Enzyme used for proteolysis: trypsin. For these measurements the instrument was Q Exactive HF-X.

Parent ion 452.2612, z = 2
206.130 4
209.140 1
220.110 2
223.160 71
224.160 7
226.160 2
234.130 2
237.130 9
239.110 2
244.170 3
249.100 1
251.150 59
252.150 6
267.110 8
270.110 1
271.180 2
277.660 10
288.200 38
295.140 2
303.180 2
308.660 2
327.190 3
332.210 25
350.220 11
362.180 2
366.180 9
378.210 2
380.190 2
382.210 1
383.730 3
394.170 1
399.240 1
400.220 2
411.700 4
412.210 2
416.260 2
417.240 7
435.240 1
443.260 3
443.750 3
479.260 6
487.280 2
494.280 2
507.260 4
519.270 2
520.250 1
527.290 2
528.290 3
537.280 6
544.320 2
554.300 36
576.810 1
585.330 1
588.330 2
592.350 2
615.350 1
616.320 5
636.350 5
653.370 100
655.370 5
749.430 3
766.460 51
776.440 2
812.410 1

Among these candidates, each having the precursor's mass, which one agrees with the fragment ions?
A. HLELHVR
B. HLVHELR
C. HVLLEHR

(B)
In terms of matched b and y ions, the counts are 6 for A, 13 for B and 7 for C.

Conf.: 0.95
Peak labels: 249.100 internal HE-H2O | 251.150 b(2) | 267.110 internal HE | 271.180 y(2)-NH3 | 277.660 y(4) 2+ | 288.200 y(2) | 308.660 b(5) 2+ | 327.190 y(5) 2+ | 332.210 b(3)-H2O | 350.220 b(3) | 362.180 internal HEL-H2O | 366.180 internal VHE | 380.190 internal HEL | 383.730 y(6) 2+ | 399.240 y(3)-H2O | 400.220 y(3)-NH3 | 417.240 y(3) | 443.260 p-H2O 2+ | 443.750 p-NH3 2+ | 479.260 internal LVHE | 487.280 b(4) | 537.280 y(4)-NH3 | 554.300 y(4) | 616.320 b(5) | 636.350 y(5)-NH3 | 653.370 y(5) | 749.430 y(6)-NH3 | 766.460 y(6)